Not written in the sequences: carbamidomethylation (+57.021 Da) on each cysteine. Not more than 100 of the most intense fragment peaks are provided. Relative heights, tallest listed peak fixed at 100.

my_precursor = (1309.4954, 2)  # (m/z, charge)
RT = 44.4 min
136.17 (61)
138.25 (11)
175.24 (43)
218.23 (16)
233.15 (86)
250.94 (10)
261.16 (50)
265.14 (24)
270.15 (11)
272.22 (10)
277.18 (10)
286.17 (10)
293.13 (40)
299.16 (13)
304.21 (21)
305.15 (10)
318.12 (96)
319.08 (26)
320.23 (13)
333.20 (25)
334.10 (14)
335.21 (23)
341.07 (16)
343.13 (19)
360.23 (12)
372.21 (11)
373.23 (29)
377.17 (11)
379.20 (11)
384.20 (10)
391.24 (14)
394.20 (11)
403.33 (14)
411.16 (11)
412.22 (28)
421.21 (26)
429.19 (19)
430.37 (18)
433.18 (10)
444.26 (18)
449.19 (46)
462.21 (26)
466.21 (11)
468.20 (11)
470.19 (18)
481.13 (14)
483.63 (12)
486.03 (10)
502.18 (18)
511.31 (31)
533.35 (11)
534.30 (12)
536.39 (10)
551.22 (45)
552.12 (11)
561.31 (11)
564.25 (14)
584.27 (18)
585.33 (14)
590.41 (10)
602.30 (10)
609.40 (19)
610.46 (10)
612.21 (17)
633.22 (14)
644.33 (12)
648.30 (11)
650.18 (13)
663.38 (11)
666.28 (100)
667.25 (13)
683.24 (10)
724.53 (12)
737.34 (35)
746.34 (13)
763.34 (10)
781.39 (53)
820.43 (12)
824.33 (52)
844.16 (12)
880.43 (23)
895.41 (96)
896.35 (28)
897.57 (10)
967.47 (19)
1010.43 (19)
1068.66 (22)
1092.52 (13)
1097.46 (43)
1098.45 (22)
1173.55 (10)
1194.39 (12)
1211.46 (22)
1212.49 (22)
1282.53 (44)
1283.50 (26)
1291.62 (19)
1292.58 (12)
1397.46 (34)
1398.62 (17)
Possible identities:
1) YEPYGMYSDDDANSDASSVCSER: 99%
Precursor mass error: -3.6 ppm; Cleavages seen: 14 of 22; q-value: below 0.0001; Source protein: CLIP-associating protein 1 (CLASP1, Q7Z460); Position in protein: 816-838; Taxon: Homo sapiens; Measured neutral mass: 2616.976 Da; Order not fixed by the main ion series: Y1-E2, P3-D10
Peak annotations: y1 175.24; a2 265.14; y2-H2O 286.17; b2 293.13; y2 304.21; b3-H2O 372.21; y3-H2O 373.23; y3 391.24; y4 551.22; y4 iso1 552.12; y5 650.18; y6 737.34; y7 824.33; y8 895.41; y8 iso1 896.35; y9 1010.43; y10 1097.46; y10 iso1 1098.45; y11 1211.46; y12 1282.53; y12 iso1 1283.50; y13 1397.46; y13 iso1 1398.62

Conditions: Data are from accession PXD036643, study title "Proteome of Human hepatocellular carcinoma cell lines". Source species: Homo sapiens. The sample: run type: fraction series; strain: HCCLM3; material: cultured cells; health: hepatocellular carcinoma; medium: DMEM with 10% fetal bovine serum; extract: whole-cell lysate tryptic peptides, high-pH reversed-phase fractionated; fraction: 1. Proteolysis: trypsin. Mass spectrometer Q Exactive HF, fragmentation HCD. Fragment tolerance: 0.5 m/z.